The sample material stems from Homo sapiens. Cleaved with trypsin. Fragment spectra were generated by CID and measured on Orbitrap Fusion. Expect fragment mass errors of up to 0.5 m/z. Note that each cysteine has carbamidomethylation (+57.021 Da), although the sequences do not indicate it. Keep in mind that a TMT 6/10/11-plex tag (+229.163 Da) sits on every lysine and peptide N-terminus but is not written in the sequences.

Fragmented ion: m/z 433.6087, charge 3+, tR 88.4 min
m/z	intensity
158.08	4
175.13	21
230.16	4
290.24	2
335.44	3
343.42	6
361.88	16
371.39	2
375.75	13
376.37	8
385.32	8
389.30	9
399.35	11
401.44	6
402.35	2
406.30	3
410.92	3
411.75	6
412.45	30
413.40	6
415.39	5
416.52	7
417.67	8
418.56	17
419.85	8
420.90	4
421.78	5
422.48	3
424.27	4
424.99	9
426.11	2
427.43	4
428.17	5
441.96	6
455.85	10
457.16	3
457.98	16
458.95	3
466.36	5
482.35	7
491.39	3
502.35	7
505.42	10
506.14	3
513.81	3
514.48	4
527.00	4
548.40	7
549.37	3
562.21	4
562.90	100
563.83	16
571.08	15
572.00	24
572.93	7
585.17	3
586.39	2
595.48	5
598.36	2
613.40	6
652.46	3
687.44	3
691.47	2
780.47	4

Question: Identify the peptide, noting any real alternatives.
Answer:
1. RLLGQIVDR (very high, 99%)

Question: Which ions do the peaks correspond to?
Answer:
175.13,y1+
290.24,y2+
389.30,y3+
502.35,y4+
687.44,y6+
399.35,b5++
455.85,b6++
505.42,b7++
562.90,b8++